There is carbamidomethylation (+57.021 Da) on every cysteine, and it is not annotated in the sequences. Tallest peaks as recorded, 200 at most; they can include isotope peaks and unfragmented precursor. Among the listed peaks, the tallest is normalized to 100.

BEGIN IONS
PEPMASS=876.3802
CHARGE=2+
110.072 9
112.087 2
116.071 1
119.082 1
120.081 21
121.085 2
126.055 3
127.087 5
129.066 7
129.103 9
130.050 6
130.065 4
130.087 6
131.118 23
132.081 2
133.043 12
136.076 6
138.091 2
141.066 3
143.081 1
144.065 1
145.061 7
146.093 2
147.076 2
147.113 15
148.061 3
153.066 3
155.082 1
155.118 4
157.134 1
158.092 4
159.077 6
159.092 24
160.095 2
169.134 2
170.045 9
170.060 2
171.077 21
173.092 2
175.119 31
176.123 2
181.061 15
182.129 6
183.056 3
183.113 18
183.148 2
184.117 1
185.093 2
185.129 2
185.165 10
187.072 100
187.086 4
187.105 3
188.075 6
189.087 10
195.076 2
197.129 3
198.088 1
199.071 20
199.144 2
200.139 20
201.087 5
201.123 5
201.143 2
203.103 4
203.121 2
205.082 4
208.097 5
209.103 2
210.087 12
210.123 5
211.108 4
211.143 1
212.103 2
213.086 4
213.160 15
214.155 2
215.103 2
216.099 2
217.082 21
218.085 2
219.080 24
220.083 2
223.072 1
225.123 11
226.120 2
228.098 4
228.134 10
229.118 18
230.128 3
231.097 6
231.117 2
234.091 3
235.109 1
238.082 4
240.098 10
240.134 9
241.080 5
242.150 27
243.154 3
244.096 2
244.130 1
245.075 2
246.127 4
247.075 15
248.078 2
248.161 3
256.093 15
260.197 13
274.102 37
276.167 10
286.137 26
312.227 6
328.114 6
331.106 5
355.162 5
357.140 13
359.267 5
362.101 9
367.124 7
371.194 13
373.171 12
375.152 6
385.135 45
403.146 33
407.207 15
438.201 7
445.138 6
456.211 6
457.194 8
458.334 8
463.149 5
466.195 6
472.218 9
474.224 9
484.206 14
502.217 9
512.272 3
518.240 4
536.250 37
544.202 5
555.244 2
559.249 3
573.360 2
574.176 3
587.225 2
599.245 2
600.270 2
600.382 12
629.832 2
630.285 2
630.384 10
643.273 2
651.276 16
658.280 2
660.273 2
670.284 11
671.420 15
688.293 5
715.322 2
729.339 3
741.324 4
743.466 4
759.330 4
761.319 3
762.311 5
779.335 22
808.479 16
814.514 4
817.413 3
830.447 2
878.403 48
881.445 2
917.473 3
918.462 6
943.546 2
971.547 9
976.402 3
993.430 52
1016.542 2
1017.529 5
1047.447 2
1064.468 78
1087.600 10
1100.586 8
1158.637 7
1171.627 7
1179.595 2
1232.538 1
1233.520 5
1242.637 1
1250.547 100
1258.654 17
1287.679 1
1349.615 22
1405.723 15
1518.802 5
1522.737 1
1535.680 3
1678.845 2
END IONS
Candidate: ESGEVWADVQDEMTR (99%)
Mods: none | Chemical formula: C72H110N20O29S | Matched intensity: 52% | Bond coverage: 13 of 14 | Order not fixed by the main ion series: E1-S2
Labelled peaks: y(10) = 1250.547 | internal GE = 187.072 | y(9) = 1064.468 | y(8) = 993.430 | y(7) = 878.403 | b(4)-18 = 385.135 | b(3) = 274.102 | y(4) = 536.250 | b(4) = 403.146 | y(1) = 175.119 | W immonium = 159.092 | y(11) = 1349.615 | y(6) = 779.335 | b(2) = 217.082 | b(2)-18 = 199.071 | internal VQ-28 = 200.139 | internal EV = 229.118 | y(5) = 651.276 | y(3) = 407.207 | b(3)-18 = 256.093 | b(5)-18 = 484.206 | internal SGEV = 373.171 | b(6)-18 = 670.284 | a(2) = 189.087 | internal VQ = 228.134 | y(2) = 276.167 | b(5) = 502.217 | internal GEVW = 472.218 | internal SG = 145.061 | internal GE iso1 = 188.075 | internal GE-28 = 159.077 | a(4) = 375.152 | y(6)-17 = 762.311 | internal EV-28 = 201.123 | y(10)-17 = 1233.520 | b(6) = 688.293 | internal EV-18 = 211.108 | b(7)-18 = 741.324 | b(7) = 759.330 | y(1)-17 = 158.092 | y(4)-18 = 518.240 | y(8)-17 = 976.402 | y(6)-18 = 761.319 | y(13) = 1535.680 | y(9)-17 = 1047.447 | internal VQ-28 iso1 = 201.143 | internal DE = 245.075 | W immonium iso1 = 160.095 | b(2) iso1 = 218.085 | internal DV = 215.103 | y(1) iso1 = 176.123 | R-17 immonium = 112.087 | y(10)-18 = 1232.538

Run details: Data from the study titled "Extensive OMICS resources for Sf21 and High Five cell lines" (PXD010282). The study's record names Spodoptera frugiperda and Trichoplusia ni. Conditions of this sample: strain: Sf21; material: cells; extract: tryptic peptides, high pH reversed-phase prefractionated; method: MaxQuant Andromeda peak list, HCD FTMS. Peptides were generated by digestion with trypsin. Where isotope peaks gave a fragment's charge, it was converted to its singly charged m/z.